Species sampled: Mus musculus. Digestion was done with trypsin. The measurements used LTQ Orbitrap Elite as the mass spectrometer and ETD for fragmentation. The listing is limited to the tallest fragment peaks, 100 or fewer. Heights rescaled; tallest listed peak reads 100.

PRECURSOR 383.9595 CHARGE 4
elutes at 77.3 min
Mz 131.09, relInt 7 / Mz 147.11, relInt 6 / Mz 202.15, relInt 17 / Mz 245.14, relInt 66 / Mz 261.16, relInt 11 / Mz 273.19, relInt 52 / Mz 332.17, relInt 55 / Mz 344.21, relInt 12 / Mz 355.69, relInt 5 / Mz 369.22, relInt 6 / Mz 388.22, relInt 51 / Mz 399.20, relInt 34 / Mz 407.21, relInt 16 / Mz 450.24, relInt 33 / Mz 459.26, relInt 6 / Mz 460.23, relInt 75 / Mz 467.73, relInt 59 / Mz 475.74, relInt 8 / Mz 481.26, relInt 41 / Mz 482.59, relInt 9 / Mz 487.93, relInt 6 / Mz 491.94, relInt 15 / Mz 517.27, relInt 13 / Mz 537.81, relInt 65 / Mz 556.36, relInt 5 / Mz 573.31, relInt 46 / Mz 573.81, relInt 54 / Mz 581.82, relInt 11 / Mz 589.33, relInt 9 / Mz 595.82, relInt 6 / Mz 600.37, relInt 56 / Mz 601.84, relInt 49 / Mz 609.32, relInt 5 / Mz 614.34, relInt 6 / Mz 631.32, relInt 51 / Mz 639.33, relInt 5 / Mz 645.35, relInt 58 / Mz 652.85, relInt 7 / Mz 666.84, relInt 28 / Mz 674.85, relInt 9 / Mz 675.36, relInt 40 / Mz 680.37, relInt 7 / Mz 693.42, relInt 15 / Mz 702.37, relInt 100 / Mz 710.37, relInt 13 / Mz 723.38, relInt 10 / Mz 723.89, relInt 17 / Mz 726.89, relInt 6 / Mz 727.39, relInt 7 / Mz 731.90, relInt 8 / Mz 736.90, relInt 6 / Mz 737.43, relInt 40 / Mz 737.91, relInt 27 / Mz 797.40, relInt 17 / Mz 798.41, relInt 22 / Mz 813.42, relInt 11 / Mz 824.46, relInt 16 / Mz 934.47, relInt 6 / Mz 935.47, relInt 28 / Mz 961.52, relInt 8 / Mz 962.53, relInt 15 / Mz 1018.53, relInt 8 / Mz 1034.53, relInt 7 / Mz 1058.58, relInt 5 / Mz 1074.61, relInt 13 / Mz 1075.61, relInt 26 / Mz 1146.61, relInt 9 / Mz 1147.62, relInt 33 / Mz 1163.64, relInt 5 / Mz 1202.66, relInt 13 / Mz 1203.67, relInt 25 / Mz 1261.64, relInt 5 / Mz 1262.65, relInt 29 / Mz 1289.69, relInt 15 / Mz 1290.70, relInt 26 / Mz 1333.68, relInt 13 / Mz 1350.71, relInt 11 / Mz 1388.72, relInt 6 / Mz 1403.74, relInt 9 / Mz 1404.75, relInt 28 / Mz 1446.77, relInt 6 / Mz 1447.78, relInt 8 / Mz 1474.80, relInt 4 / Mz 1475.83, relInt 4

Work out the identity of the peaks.
z1	131.09
y1	147.11
c2	202.15
z2	245.14
y2	261.16
c3	273.19
z3	332.17
z6++	355.69
c7++	369.22
c4	388.22
z7++	399.20
z4	460.23
z8++	467.73
c9++	481.26
z13+++	482.59
z9++	517.27
c10++	537.81
z5	573.31
z10++	573.81
y5	589.33
c6	600.37
c11++	601.84
z11++	631.32
c12++	645.35
z12++	666.84
c13++	702.37
z6	710.37
z13++	723.38
z13++ iso1	723.89
c7	737.43
z7	797.40
z7+H	798.41
y7	813.42
c8	824.46
z8	934.47
z8+H	935.47
c9	961.52
z9+H	1034.53
c10	1074.61
z10	1146.61
z10+H	1147.62
c11	1202.66
z11	1261.64
z11+H	1262.65
c12	1289.69
z12+H	1333.68
c13	1403.74
z13+H	1446.77
z13+H iso1	1447.78

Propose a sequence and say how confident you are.
#1 ALADLVHSHIQSNK, probability 99%

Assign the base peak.
The ion c13++ gives the peak at m/z 702.37; it corresponds to the first 13 residues (ALADLVHSHIQSN), charge 2+.

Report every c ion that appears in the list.
c2, c3, c4, c6, c7, c8, c9, c10, c11, c12 and c13.

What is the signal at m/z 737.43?
m/z 737.43 is c7: the first 7 residues (ALADLVH), charge 1+.

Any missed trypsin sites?
None.